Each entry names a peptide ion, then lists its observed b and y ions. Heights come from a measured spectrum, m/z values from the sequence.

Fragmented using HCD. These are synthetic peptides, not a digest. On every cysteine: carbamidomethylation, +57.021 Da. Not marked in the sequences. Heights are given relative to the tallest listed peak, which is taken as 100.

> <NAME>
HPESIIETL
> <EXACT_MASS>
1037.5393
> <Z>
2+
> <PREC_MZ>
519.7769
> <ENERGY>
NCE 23
• (806.404 100%) (b7+)
• (233.150 74%) (y2+)
• (677.362 44%) (b6+)
• (907.452 37%) (b8+)
• (132.102 31%) (y1+)
• (454.230 24%) (b8++)
• (403.706 19%) (b7++)
• (564.278 19%) (b5+)
• (362.192 8%) (y3+)
• (235.119 7%) (b2+)
• (339.184 7%) (b6++)
• (475.276 2%) (y4+)

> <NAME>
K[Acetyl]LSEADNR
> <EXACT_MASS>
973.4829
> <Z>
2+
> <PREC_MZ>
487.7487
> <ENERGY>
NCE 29
• (691.301 100%) (y6+)
• (804.385 25%) (y7+)
• (289.162 21%) (y2+)
• (284.197 16%) (b2+)
• (475.226 10%) (y4+)
• (604.269 10%) (y5+)
• (371.229 6%) (b3+)
• (175.119 4%) (y1+)
• (404.189 3%) (y3+)

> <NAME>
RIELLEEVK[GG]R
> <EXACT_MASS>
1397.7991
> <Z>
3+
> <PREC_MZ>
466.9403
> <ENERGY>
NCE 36
• (512.319 100%) (b4+)
• (399.235 74%) (b3+)
• (645.368 49%) (y4+)
• (774.410 45%) (y5+)
• (625.403 41%) (b5+)
• (516.325 30%) (y3+)
• (175.119 24%) (y1+)
• (417.257 23%) (y2+)
• (754.446 20%) (b6+)
• (883.488 8%) (b7+)
• (270.192 5%) (b2+)
• (887.495 4%) (y6+)
• (258.666 1%) (y3++)

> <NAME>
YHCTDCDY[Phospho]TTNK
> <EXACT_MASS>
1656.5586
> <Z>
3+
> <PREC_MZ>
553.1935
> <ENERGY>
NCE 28
• (463.251 100%) (y4+)
• (706.281 99%) (y5+)
• (821.308 98%) (y6+)
• (301.130 96%) (b2+)
• (677.235 87%) (b5+)
• (339.121 70%) (b5++)
• (491.173 48%) (y7++)
• (261.156 46%) (y2+)
• (362.203 42%) (y3+)
• (952.292 37%) (b7+)
• (461.160 28%) (b3+)
• (981.338 26%) (y7+)
• (147.113 22%) (y1+)
• (562.208 22%) (b4+)
• (411.157 21%) (y6++)
• (837.265 10%) (b6+)
• (419.136 9%) (b6++)

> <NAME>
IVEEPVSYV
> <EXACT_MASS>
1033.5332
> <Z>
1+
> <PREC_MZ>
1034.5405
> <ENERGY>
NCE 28
• (564.303 100%) (y5+)
• (471.245 23%) (b4+)
• (342.202 15%) (b3+)
• (667.366 15%) (b6+)
• (213.160 14%) (b2+)
• (368.182 11%) (y3+)
• (568.298 11%) (b5+)
• (754.398 9%) (b7+)
• (917.461 9%) (b8+)
• (693.345 7%) (y6+)
• (281.150 3%) (y2+)
• (467.250 2%) (y4+)
• (822.388 1%) (y7+)

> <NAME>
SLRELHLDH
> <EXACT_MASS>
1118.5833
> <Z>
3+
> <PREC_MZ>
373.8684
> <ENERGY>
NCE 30
• (156.077 100%) (y1+)
• (486.267 64%) (b4+)
• (271.104 58%) (y2+)
• (261.127 55%) (y4++)
• (384.188 55%) (y3+)
• (599.351 50%) (b5+)
• (357.224 34%) (b3+)
• (368.709 23%) (b6++)
• (521.247 20%) (y4+)
• (482.764 13%) (b8++)
• (317.669 12%) (y5++)
• (201.123 10%) (b2+)
• (736.410 10%) (b6+)
• (243.637 5%) (b4++)

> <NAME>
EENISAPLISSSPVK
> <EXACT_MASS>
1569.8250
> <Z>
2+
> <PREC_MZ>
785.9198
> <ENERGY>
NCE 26
• (1085.620 100%) (y11+)
• (927.551 95%) (y9+)
• (373.135 39%) (b3+)
• (998.588 32%) (y10+)
• (604.330 17%) (y6+)
• (259.092 12%) (b2+)
• (486.219 12%) (b4+)
• (1198.704 9%) (y12+)
• (1312.747 7%) (y13+)
• (644.289 6%) (b6+)
• (717.414 6%) (y7+)
• (343.234 5%) (y3+)
• (464.279 4%) (y9++)
• (517.298 4%) (y5+)
• (573.251 4%) (b5+)
• (430.266 3%) (y4+)
• (830.498 2%) (y8+)
• (147.113 1%) (y1+)

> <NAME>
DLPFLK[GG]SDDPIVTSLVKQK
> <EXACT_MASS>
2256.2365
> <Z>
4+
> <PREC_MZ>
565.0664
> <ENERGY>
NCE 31
• (677.049 100%) (y17+++)
• (556.856 50%) (y10++)
• (803.499 43%) (y7+)
• (902.567 43%) (y8+)
• (229.118 25%) (b2+)
• (371.573 22%) (y10+++)
• (702.451 18%) (y6+)
• (451.787 16%) (y8++)
• (715.398 15%) (y13++)
• (147.113 13%) (y1+)
• (402.253 12%) (y7++)
• (502.335 12%) (y4+)
• (893.009 11%) (y15++)
• (403.266 10%) (y3+)
• (614.369 10%) (y11++)
• (836.467 10%) (y14++)
• (615.419 7%) (y5+)
• (671.882 7%) (y12++)
• (275.171 5%) (y2+)
• (644.698 5%) (y16+++)
• (595.675 4%) (y15+++)
• (1015.651 4%) (y9+)
• (351.729 3%) (y6++)
• (508.329 3%) (y9++)
• (557.981 3%) (y14+++)
• (326.171 2%) (b3+)

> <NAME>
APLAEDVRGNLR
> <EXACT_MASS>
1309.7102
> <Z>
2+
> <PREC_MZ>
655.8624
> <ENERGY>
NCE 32
• (357.722 100%) (y6++)
• (175.119 75%) (y1+)
• (169.097 39%) (b2+)
• (714.437 32%) (y6+)
• (282.181 29%) (b3+)
• (620.344 29%) (y11++)
• (597.288 25%) (b6+)
• (415.236 21%) (y7++)
• (459.267 18%) (y4+)
• (512.265 18%) (b10++)
• (571.817 18%) (y10++)
• (515.275 14%) (y9++)
• (1136.606 14%) (b11+)
• (353.218 11%) (b4+)
• (288.203 7%) (y2+)
• (482.261 7%) (b5+)
• (568.807 7%) (b11++)
• (852.457 7%) (b8+)
• (1023.522 7%) (b10+)
• (1029.544 7%) (y9+)
• (829.464 4%) (y7+)
• (958.506 4%) (y8+)

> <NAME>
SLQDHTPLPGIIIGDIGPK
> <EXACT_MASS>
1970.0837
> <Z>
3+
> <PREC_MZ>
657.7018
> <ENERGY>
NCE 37
• (699.404 100%) (y7+)
• (586.320 98%) (y6+)
• (414.271 79%) (y4+)
• (682.315 70%) (b6+)
• (301.187 69%) (y3+)
• (812.488 56%) (y8+)
• (892.452 43%) (b8+)
• (244.166 40%) (y2+)
• (1046.526 29%) (b10+)
• (581.268 21%) (b5+)
• (982.593 18%) (y10+)
• (1079.646 12%) (y11+)
• (1159.611 12%) (b11+)
• (529.298 11%) (y5+)
• (523.767 10%) (b10++)
• (201.123 9%) (b2+)
• (864.470 8%) (b17++)
• (147.113 7%) (y1+)
• (779.368 7%) (b7+)
• (925.572 6%) (y9+)
• (540.327 4%) (y11++)
• (390.188 3%) (b7++)
• (444.209 3%) (b4+)
• (580.309 3%) (b11++)
• (341.661 2%) (b6++)
• (495.256 2%) (b9++)
• (1272.695 2%) (b12+)
• (329.182 1%) (b3+)
• (446.730 1%) (b8++)

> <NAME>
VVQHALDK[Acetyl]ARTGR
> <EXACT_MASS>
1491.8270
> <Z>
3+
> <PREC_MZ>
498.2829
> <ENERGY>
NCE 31
• (583.823 100%) (y10++)
• (515.294 78%) (y9++)
• (647.852 75%) (y11++)
• (365.720 23%) (y6++)
• (479.775 23%) (y8++)
• (697.387 12%) (y12++)
• (199.144 11%) (b2+)
• (423.233 7%) (y7++)
• (327.203 5%) (b3+)
• (730.432 5%) (y6+)
• (464.262 3%) (b4+)
• (535.299 3%) (b5+)
• (763.410 3%) (b7+)
• (175.119 2%) (y1+)
• (333.188 2%) (y3+)

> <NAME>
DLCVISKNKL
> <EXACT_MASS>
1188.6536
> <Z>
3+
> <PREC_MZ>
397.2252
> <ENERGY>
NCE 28
• (481.279 100%) (y8++)
• (132.102 69%) (y1+)
• (702.451 61%) (y6+)
• (589.367 56%) (y5+)
• (502.335 47%) (y4+)
• (229.118 22%) (b2+)
• (401.263 22%) (y7++)
• (260.197 19%) (y2+)
• (374.240 14%) (y3+)
• (295.187 11%) (y5++)
• (351.729 11%) (y6++)
• (389.149 8%) (b3+)
• (537.821 8%) (y9++)
• (801.519 8%) (y7+)
• (529.787 3%) (b9++)

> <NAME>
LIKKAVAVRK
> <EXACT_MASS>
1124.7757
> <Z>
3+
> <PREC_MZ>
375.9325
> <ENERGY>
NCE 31
• (643.425 100%) (y6+)
• (450.311 95%) (y8++)
• (473.319 94%) (y4+)
• (506.853 73%) (y9++)
• (771.520 64%) (y7+)
• (386.264 59%) (y7++)
• (572.388 38%) (y5+)
• (402.282 28%) (y3+)
• (242.186 19%) (b4++)
• (227.175 10%) (b2+)
• (237.163 9%) (y4++)
• (303.214 8%) (y2+)
• (147.113 7%) (y1+)
• (554.402 7%) (b5+)
• (286.698 6%) (y5++)
• (322.216 5%) (y6++)
• (277.705 3%) (b5++)
• (327.239 2%) (b6++)
• (483.365 2%) (b4+)
• (899.615 2%) (y8+)